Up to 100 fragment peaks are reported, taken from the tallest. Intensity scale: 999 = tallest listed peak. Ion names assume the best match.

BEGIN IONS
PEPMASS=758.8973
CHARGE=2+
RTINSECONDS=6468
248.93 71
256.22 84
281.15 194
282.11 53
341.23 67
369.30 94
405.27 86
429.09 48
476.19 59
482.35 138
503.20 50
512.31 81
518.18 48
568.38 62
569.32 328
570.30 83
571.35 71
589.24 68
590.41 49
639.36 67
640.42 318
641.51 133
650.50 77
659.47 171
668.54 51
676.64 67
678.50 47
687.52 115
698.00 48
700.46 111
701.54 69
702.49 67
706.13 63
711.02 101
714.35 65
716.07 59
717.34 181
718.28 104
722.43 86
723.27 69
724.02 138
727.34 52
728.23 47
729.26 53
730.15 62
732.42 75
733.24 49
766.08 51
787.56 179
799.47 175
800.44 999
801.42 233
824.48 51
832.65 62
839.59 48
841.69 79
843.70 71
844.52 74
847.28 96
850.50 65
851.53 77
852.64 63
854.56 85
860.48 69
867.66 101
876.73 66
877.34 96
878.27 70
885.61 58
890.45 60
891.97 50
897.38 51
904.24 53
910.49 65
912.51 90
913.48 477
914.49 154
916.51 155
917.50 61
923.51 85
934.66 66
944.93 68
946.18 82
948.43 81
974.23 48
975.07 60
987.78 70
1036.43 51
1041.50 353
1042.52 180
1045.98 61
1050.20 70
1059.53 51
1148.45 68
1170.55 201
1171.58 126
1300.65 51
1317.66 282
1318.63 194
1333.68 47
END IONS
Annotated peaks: 800.44 = y7; 913.48 = y8; 1041.50 = y9; 569.32 = y5; 640.42 = y6; 1317.66 = y11; 801.42 = y7 isotope; 1170.55 = y10; 1318.63 = y11 isotope; 717.34 = b6; 1042.52 = y9 isotope; 659.47 = y11 2+; 914.49 = y8 isotope; 482.35 = y4; 641.51 = y6 isotope; 1171.58 = y10 isotope; 718.28 = b6 isotope; 877.34 = b7; 369.30 = y3; 256.22 = y2; 570.30 = y5 isotope; 948.43 = b8; 512.31 = y9-H2O 2+; 1148.45 = b10; 476.19 = b4; 1300.65 = y11-NH3
Call: AQFEQLC[Carbamidomethyl]ASLLAR[Label:13C(6)15N(4)]
Assignment confidence: 99%
Could also be: none close
Formula: C59[13C]6H107N15[15N]4O20S
Theoretical neutral mass: 1515.7743 Da
Backbone bonds with an ion: 10 of 12
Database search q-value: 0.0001
Protein's organism: Homo sapiens

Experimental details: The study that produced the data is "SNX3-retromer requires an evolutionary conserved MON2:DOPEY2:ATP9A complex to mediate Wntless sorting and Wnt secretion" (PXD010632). The origin of the sample is Homo sapiens. The sample: strain: RPE-1; material: cell lysate; extract: GFP nanotrap immunoprecipitation; silac channels: GFP (light), GFP-SNX3 (medium), GFP-SNX12 (heavy). Proteolysis: trypsin. Peptides were fragmented with CID and the spectra were recorded on LTQ Orbitrap Velos. Fragment m/z values are accurate only to about 0.5.